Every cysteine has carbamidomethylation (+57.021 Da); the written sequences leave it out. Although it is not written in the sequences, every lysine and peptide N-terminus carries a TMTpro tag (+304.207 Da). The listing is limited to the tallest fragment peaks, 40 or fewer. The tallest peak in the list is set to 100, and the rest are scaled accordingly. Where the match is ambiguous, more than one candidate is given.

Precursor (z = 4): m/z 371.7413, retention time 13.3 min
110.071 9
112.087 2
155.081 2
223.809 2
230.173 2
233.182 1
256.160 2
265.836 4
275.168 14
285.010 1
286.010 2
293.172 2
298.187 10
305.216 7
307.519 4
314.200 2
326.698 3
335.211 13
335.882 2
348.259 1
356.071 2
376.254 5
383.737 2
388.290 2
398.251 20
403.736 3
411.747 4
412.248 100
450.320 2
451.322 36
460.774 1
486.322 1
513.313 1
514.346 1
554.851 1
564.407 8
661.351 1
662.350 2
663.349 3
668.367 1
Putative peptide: AHRPGPLK, probability 99%
Formula: C55[13C]14H116N16[15N]4O15 | Theoretical neutral mass: 1482.9280 Da | Error: +5.4 ppm | Intensity explained: 77% | Bond coverage: 7 of 7 | Organism: Homo sapiens | Measured neutral mass: 1482.936 Da | Termini: one end was not made by the enzyme | Order taken from the database: none
Labelled peaks: 451.322 is y1 | 564.407 is y2 | 486.322 is y6^2 | 554.851 is y7^2 | 376.254 is b1 | 513.313 is b2 | 335.211 is b3^2 | 223.809 is b3^3 | 383.737 is b4^2 | 256.160 is b4^3 | 412.248 is b5^2 | 275.168 is b5^3 | 460.774 is b6^2 | 307.519 is b6^3 | 326.698 is b3-NH3^2 | 403.736 is b5-NH3^2 | 348.259 is a1 | 155.081 is internal PG | 110.071 is Imm-H | 112.087 is Imm-R-NH3 | 305.216 is whole tag

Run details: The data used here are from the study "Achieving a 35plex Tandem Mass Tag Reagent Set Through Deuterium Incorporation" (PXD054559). The sample was obtained from Homo sapiens. The proteins underwent trypsin digestion. Dissociation method: HCD.